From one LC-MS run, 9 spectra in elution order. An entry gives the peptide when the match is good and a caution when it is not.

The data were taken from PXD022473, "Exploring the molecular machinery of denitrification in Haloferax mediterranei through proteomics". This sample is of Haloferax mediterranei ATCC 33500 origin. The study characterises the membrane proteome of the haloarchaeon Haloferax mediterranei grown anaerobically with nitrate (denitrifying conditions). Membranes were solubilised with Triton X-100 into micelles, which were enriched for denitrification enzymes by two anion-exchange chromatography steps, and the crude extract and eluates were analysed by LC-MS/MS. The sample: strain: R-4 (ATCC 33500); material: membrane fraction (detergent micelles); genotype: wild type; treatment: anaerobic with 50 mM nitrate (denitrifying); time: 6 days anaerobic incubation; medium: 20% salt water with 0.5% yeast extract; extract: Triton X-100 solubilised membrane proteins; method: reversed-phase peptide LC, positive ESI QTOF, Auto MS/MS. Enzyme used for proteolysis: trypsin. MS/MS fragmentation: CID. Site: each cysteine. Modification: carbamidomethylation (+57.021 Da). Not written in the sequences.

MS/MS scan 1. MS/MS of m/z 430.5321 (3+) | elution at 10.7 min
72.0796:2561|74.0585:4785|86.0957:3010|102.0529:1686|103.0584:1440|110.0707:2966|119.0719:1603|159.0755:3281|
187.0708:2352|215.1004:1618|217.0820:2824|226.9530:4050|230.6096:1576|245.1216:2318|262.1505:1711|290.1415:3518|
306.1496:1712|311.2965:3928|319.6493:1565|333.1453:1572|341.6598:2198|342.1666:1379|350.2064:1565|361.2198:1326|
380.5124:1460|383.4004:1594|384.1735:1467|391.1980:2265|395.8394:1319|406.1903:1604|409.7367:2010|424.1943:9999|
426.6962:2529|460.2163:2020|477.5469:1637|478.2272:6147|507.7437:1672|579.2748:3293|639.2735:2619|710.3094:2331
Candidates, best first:
  GESHDLATSESR at M+1 99%
Order not fixed by the main ion series: G1-E2, S3-L6, S11-R12
Matched peaks:
72.0796:2561 ?|74.0585:4785 ?|86.0957:3010 imm. L/I|102.0529:1686 ?|103.0584:1440 ?|110.0707:2966 imm. H|119.0719:1603 ?|159.0755:3281 a2|
187.0708:2352 b2|215.1004:1618 ?|217.0820:2824 internal ES|226.9530:4050 ?|230.6096:1576 y4-H2O++|245.1216:2318 y2-NH3|262.1505:1711 y2|290.1415:3518 y5++|
306.1496:1712 ?|311.2965:3928 ?|319.6493:1565 ?|333.1453:1572 ?|341.6598:2198 ?|342.1666:1379 ?|350.2064:1565 ?|361.2198:1326 ?|
380.5124:1460 ?|383.4004:1594 ?|384.1735:1467 ?|391.1980:2265 y3|395.8394:1319 ?|406.1903:1604 b8++|409.7367:2010 ?|424.1943:9999 prec-H2O+++|
426.6962:2529 ?|460.2163:2020 y4-H2O|477.5469:1637 ?|478.2272:6147 y4|507.7437:1672 ?|579.2748:3293 y5|639.2735:2619 b6|710.3094:2331 b7

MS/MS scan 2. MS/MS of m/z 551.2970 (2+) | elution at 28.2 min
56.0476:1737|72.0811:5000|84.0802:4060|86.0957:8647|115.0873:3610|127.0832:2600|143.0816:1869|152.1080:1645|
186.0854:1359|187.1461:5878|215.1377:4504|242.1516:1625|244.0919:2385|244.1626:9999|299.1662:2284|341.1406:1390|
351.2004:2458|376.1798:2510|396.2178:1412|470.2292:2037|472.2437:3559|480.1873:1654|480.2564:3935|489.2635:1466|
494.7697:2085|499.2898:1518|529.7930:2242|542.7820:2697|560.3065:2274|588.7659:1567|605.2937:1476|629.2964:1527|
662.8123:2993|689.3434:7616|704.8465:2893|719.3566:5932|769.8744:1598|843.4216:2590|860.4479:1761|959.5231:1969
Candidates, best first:
  AAVK(+43.01)EALNDK 90%
Precursor error: -2.8 ppm
Order not fixed by the main ion series: N8-K10
Matched peaks:
56.0476:1737 ?|72.0811:5000 imm. V|84.0802:4060 imm. K-NH3|86.0957:8647 imm. L/I|115.0873:3610 a2|127.0832:2600 ?|143.0816:1869 b2|152.1080:1645 ?|
186.0854:1359 ?|187.1461:5878 ?|215.1377:4504 ?|242.1516:1625 b3|244.0919:2385 ?|244.1626:9999 ?|299.1662:2284 ?|341.1406:1390 ?|
351.2004:2458 ?|376.1798:2510 y3|396.2178:1412 b4-NH3|470.2292:2037 ?|472.2437:3559 y4-NH3|480.1873:1654 ?|480.2564:3935 y8++|489.2635:1466 y4|
494.7697:2085 ?|499.2898:1518 ?|529.7930:2242 ?|542.7820:2697 prec-NH3++|560.3065:2274 y5|588.7659:1567 ?|605.2937:1476 ?|629.2964:1527 ?|
662.8123:2993 ?|689.3434:7616 y6|704.8465:2893 ?|719.3566:5932 ?|769.8744:1598 ?|843.4216:2590 y7-NH3|860.4479:1761 y7|959.5231:1969 y8

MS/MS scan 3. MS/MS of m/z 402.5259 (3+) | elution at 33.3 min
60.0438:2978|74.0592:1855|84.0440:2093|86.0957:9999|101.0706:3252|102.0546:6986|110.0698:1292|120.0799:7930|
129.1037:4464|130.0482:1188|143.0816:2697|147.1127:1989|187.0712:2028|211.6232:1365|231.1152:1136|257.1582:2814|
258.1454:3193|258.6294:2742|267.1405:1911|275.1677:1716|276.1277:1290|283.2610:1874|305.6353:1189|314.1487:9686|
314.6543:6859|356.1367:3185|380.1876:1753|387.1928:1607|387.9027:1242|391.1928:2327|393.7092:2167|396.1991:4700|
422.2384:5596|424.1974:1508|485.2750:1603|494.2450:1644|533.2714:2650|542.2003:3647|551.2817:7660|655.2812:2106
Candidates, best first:
  SMHQ(+0.98)GIEFQK 98%
Precursor error: +1.0 ppm
Order not fixed by the main ion series: S1-M2, Q4-G5
Matched peaks:
60.0438:2978 a1|74.0592:1855 y1++|84.0440:2093 imm. E-H2O|86.0957:9999 imm. L/I|101.0706:3252 imm. Q|102.0546:6986 imm. E|110.0698:1292 imm. H|120.0799:7930 imm. F|
129.1037:4464 ?|130.0482:1188 ?|143.0816:2697 ?|147.1127:1989 y1|187.0712:2028 internal Q(+0.98)G|211.6232:1365 y3++|231.1152:1136 ?|257.1582:2814 y2-H2O|
258.1454:3193 y2-NH3|258.6294:2742 ?|267.1405:1911 y4-H2O++|275.1677:1716 y2|276.1277:1290 ?|283.2610:1874 ?|305.6353:1189 ?|314.1487:9686 ?|
314.6543:6859 ?|356.1367:3185 b3|380.1876:1753 ?|387.1928:1607 ?|387.9027:1242 ?|391.1928:2327 ?|393.7092:2167 ?|396.1991:4700 ?|
422.2384:5596 y3|424.1974:1508 ?|485.2750:1603 ?|494.2450:1644 y8++|533.2714:2650 y4-H2O|542.2003:3647 b5|551.2817:7660 y4|655.2812:2106 b6

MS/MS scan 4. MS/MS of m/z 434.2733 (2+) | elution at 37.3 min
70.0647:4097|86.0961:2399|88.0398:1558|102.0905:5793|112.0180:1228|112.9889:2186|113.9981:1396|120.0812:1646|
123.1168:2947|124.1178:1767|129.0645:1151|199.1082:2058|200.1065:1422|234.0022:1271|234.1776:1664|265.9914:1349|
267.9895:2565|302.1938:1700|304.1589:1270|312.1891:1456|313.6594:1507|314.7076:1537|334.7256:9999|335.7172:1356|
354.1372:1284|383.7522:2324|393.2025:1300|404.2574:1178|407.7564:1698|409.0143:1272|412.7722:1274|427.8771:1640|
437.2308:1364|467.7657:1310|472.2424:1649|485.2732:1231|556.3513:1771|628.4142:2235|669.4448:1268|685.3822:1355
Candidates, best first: no peptide assigned

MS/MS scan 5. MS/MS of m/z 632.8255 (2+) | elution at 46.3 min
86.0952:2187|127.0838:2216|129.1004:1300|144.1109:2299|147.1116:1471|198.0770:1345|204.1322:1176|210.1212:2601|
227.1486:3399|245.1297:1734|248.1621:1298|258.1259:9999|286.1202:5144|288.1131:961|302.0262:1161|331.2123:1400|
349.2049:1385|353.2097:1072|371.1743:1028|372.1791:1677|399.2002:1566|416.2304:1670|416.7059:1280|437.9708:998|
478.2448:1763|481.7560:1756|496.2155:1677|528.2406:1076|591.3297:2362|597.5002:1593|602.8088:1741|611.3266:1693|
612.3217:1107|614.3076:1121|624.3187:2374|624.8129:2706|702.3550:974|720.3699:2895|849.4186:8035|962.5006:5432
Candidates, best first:
  K(+43.01)MLEEIETTK 75%
  (+43.01)-KMLEEIETTK 15%
Positional isomers that this scan does not fully resolve.
Matched peaks (top candidate):
86.0952:2187 imm. L/I|127.0838:2216 ?|129.1004:1300 y1-H2O|144.1109:2299 a1|147.1116:1471 y1|198.0770:1345 ?|204.1322:1176 ?|210.1212:2601 ?|
227.1486:3399 ?|245.1297:1734 internal ML|248.1621:1298 y2|258.1259:9999 ?|286.1202:5144 b2-NH3|288.1131:961 ?|302.0262:1161 ?|331.2123:1400 ?|
349.2049:1385 y3|353.2097:1072 ?|371.1743:1028 ?|372.1791:1677 ?|399.2002:1566 b3-NH3|416.2304:1670 b3|416.7059:1280 y7-NH3++|437.9708:998 ?|
478.2448:1763 y4|481.7560:1756 y8++|496.2155:1677 ?|528.2406:1076 b4-NH3|591.3297:2362 y5|597.5002:1593 ?|602.8088:1741 ?|611.3266:1693 ?|
612.3217:1107 ?|614.3076:1121 ?|624.3187:2374 prec-NH3++|624.8129:2706 ?|702.3550:974 y6-H2O|720.3699:2895 y6|849.4186:8035 y7|962.5006:5432 y8

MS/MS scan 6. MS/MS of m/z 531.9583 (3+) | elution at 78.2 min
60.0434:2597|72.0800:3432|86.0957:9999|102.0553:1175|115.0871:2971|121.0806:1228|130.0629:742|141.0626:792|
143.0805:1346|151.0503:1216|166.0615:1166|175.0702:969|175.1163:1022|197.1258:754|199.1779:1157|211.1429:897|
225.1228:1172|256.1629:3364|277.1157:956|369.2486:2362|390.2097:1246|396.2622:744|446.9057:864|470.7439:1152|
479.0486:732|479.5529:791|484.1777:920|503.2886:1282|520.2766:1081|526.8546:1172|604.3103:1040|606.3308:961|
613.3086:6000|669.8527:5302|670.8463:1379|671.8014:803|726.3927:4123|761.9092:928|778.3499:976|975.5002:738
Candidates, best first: no reliable match

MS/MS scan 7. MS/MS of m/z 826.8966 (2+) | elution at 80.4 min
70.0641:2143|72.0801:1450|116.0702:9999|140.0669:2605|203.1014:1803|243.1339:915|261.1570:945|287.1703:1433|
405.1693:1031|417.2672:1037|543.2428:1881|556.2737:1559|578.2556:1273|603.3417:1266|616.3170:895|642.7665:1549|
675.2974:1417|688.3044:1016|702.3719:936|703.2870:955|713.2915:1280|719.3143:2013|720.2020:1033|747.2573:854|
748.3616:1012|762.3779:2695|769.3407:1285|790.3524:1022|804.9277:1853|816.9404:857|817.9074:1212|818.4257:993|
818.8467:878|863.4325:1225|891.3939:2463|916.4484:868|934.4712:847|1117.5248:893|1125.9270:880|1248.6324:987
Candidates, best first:
  LFEQLMTAGTGVSDSP 90%
Precursor error: +1.4 ppm
Order not fixed by the main ion series: L1-F2, E3-M6, G9-V12, S13-D14
Matched peaks:
70.0641:2143 imm. P|72.0801:1450 imm. V|116.0702:9999 y1|140.0669:2605 ?|203.1014:1803 y2|243.1339:915 ?|261.1570:945 b2|287.1703:1433 ?|
405.1693:1031 y4|417.2672:1037 ?|543.2428:1881 y6-H2O|556.2737:1559 ?|578.2556:1273 ?|603.3417:1266 ?|616.3170:895 ?|642.7665:1549 ?|
675.2974:1417 ?|688.3044:1016 ?|702.3719:936 ?|703.2870:955 ?|713.2915:1280 ?|719.3143:2013 y8|720.2020:1033 ?|747.2573:854 ?|
748.3616:1012 ?|762.3779:2695 b6|769.3407:1285 ?|790.3524:1022 y9|804.9277:1853 ?|816.9404:857 ?|817.9074:1212 ?|818.4257:993 ?|
818.8467:878 ?|863.4325:1225 b7|891.3939:2463 y10|916.4484:868 b8-H2O|934.4712:847 b8|1117.5248:893 y12-H2O|1125.9270:880 ?|1248.6324:987 b12

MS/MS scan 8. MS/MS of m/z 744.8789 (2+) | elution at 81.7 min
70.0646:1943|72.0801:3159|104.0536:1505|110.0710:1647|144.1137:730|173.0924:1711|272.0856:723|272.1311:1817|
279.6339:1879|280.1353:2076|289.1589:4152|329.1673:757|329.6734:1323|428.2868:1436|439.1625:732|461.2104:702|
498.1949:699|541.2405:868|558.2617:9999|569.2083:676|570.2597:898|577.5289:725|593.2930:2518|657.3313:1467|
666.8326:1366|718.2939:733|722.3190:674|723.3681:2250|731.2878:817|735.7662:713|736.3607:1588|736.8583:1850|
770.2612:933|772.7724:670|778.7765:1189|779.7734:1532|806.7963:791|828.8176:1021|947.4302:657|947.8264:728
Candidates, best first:
  (+43.01)-LFHETQFDAPLK 35%
Matched peaks:
70.0646:1943 imm. P|72.0801:3159 ?|104.0536:1505 ?|110.0710:1647 imm. H|144.1137:730 ?|173.0924:1711 ?|272.0856:723 ?|272.1311:1817 ?|
279.6339:1879 ?|280.1353:2076 ?|289.1589:4152 ?|329.1673:757 ?|329.6734:1323 ?|428.2868:1436 y4|439.1625:732 ?|461.2104:702 ?|
498.1949:699 ?|541.2405:868 ?|558.2617:9999 ?|569.2083:676 ?|570.2597:898 b4|577.5289:725 ?|593.2930:2518 y10++|657.3313:1467 ?|
666.8326:1366 y11++|718.2939:733 ?|722.3190:674 ?|723.3681:2250 ?|731.2878:817 ?|735.7662:713 ?|736.3607:1588 prec-NH3++|736.8583:1850 prec-NH3++ 13C|
770.2612:933 ?|772.7724:670 ?|778.7765:1189 ?|779.7734:1532 ?|806.7963:791 ?|828.8176:1021 ?|947.4302:657 ?|947.8264:728 ?

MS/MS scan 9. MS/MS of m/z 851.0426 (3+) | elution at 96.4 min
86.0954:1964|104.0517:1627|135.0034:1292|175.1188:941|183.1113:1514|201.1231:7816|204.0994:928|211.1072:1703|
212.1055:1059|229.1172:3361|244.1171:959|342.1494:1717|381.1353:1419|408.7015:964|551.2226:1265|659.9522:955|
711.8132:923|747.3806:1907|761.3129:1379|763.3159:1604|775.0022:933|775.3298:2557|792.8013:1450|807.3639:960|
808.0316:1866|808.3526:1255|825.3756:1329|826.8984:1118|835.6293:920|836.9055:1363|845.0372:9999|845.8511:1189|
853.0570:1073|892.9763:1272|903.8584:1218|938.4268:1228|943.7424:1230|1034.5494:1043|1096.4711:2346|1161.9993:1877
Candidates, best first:
  EVMGTSAFAAATGQTVEDALEMQR plus a calcium ion in place of two protons (+37.947 Da), site not determined 40%
Matched peaks:
86.0954:1964 imm. L/I|104.0517:1627 imm. M|135.0034:1292 ?|175.1188:941 y1|183.1113:1514 ?|201.1231:7816 a2|204.0994:928 ?|211.1072:1703 b2-H2O|
212.1055:1059 ?|229.1172:3361 b2|244.1171:959 ?|342.1494:1717 b3-H2O|381.1353:1419 ?|408.7015:964 ?|551.2226:1265 ?|659.9522:955 ?|
711.8132:923 ?|747.3806:1907 y6|761.3129:1379 ?|763.3159:1604 ?|775.0022:933 y22+++|775.3298:2557 ?|792.8013:1450 ?|807.3639:960 ?|
808.0316:1866 ?|808.3526:1255 ?|825.3756:1329 ?|826.8984:1118 ?|835.6293:920 ?|836.9055:1363 ?|845.0372:9999 prec-H2O+++|845.8511:1189 ?|
853.0570:1073 ?|892.9763:1272 ?|903.8584:1218 ?|938.4268:1228 ?|943.7424:1230 ?|1034.5494:1043 ?|1096.4711:2346 y21++|1161.9993:1877 y22++